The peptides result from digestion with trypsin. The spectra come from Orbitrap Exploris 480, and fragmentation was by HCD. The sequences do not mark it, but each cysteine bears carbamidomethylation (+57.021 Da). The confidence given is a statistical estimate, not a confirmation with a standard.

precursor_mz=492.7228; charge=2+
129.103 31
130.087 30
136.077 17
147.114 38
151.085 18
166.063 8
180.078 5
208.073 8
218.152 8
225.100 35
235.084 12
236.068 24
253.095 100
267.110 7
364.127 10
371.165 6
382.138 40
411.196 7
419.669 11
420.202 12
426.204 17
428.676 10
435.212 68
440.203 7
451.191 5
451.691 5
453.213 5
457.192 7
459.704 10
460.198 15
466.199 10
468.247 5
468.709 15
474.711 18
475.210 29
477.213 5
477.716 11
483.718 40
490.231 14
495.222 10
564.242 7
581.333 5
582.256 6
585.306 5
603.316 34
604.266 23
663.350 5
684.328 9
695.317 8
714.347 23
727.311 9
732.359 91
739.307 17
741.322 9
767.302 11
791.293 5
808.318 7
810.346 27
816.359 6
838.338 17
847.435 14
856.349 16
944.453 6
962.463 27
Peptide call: no confident match
Observed mass: 983.431 Da